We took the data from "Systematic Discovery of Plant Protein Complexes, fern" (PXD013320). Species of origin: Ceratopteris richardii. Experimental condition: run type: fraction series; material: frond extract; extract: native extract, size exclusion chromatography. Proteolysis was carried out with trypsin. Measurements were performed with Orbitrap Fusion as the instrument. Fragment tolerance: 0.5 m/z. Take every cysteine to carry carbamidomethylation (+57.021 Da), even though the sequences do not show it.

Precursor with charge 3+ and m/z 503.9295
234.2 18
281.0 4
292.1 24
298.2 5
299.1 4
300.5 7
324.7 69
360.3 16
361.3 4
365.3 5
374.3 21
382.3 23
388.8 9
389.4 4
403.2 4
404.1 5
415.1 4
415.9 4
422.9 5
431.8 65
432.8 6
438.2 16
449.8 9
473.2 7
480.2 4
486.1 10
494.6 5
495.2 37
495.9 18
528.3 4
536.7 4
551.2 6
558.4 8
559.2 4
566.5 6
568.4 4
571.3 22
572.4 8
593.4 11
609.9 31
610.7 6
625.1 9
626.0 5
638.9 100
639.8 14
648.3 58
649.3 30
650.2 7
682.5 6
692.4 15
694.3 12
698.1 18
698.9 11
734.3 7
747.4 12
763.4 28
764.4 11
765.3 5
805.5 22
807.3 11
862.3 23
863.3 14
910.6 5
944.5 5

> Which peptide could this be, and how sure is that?
KYPGGPFDPLGFSK (prob. 99%)

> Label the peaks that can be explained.
638.9 b12(2+); 324.7 y6(2+); 431.8 b8(2+); 648.3 y6; 495.2 y9-H2O(2+); 609.9 y12(2+); 649.3 y6 M+1; 763.4 y7; 292.1 b2; 862.3 b8; 382.3 y7(2+); 374.3 b7(2+); 234.2 y2; 438.2 y4; 863.3 b8 M+1; 747.4 b7; 764.4 y7 M+1; 486.1 b5-NH3; 551.2 y5; 910.6 y8; 536.7 b10(2+); 480.2 b9(2+)

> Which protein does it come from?
Chlorophyll a-b binding protein, chloroplastic (KP509_07G087800, A0A8T2UIZ2), residues 169 to 182.

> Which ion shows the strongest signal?
m/z 638.9, ion b12(2+), the first 12 residues (KYPGGPFDPLGF), charge 2+.

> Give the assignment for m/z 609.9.
The ion at m/z 609.9 is y12(2+), corresponding to the last 12 residues (PGGPFDPLGFSK), charge 2+.